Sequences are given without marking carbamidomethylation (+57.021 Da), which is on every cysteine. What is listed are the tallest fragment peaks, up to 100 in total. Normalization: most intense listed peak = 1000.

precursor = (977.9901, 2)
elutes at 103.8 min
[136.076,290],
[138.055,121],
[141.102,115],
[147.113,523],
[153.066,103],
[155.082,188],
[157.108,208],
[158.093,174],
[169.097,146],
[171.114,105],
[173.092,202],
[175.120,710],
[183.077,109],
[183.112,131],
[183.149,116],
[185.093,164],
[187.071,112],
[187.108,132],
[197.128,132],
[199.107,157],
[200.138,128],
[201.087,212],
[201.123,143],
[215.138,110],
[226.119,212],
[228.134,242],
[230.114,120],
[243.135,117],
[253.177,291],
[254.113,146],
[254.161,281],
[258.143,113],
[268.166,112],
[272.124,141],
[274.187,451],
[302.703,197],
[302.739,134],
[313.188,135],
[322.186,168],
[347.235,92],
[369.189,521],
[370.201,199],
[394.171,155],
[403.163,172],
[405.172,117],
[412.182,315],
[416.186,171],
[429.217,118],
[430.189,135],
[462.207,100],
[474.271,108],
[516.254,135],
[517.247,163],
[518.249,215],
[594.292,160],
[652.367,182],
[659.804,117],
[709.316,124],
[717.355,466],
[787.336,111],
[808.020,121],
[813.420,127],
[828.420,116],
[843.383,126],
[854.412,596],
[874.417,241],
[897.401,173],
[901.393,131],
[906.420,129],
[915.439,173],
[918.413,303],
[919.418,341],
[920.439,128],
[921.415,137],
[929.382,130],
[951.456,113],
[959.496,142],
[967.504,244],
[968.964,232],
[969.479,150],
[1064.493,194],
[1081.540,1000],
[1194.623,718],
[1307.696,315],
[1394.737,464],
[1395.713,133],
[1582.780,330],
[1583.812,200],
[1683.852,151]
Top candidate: EAATGMSLINLHNEAEVR [high]
Modifications: none
Theoretical neutral mass: 1953.9578 Da
Intensity explained: 44%
Bonds covered: 14 of 17
Protein match: RNA-binding protein RO60 (rop-1, Q27274)
Observed mass: 1953.966 Da
Residues whose order the peaks leave open: E1-A2, N13-E14, A15-E16
Peak identities: 157.108 y1-H2O | 158.093 y1-NH3 | 173.092 a2 | 175.120 y1 | 183.077 b2-H2O | 183.112 internal SL-H2O | 200.138 internal IN-CO | 201.087 b2 | 201.123 internal SL | 228.134 internal IN | 230.114 internal ATG | 254.113 b3-H2O | 272.124 b3 | 274.187 y2 | 412.182 b5-H2O | 430.189 b5 | 474.271 y4 | 717.355 y6 | 854.412 y7 | 967.504 y8 | 969.479 parent-NH3++ | 1081.540 y9 | 1194.623 y10 | 1307.696 y11 | 1394.737 y12 | 1582.780 y14 | 1683.852 y15

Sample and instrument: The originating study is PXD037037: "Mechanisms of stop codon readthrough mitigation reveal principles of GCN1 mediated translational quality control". Organisms in this study: Caenorhabditis elegans and Homo sapiens. For digestion, trypsin was used. Fragmentation by HCD; spectra measured on Q Exactive HF.